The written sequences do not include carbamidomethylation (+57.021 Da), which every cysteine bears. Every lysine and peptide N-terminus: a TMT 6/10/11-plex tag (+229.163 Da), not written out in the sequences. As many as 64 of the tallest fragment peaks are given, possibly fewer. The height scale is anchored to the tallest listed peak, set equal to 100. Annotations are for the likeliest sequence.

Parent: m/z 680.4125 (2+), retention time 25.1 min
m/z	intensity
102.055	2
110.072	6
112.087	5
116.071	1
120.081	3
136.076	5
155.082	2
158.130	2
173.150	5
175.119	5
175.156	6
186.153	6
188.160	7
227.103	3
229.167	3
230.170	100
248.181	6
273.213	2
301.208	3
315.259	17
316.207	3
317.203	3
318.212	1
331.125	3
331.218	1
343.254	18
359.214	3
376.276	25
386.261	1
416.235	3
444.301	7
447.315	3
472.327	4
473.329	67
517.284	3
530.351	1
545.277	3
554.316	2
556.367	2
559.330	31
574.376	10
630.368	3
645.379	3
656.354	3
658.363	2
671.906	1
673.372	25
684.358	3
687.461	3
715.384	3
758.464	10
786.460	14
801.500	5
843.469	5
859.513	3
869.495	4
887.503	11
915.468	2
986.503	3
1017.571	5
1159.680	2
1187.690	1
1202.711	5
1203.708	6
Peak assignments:
mz,ion
376.276,y1 +K
473.329,y2 +P
574.376,y3 +T
687.461,y4 +L
801.500,y5 +N
1017.571,y7 +TD
343.254,b1 +I
444.301,b2 +T
559.330,b3 +D
673.372,b4 +N
786.460,b5 +L
887.503,b6 +T
556.367,y3-H2O
869.495,b6-H2O
315.259,a1
645.379,a4
758.464,a5
859.513,a6
671.906,p-NH3 2+
331.125,internal TDN
230.170,cleaved tag
Proposed sequence: ITDNLTPK
Conf.: high
Lower-ranked matches: none
PTMs: only the fixed ones
Mass error: -5.2 ppm
Intensity explained: 72%
Bond coverage: 7 of 7
Measured neutral mass: 1358.810 Da
Residues the ladder does not order: none

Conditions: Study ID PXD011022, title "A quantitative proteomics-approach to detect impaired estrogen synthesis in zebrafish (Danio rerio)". The sample under study is from Danio rerio. Sample conditions: material: testis; time: 21 days exposure. Digestion: trypsin. These spectra were measured on Q Exactive.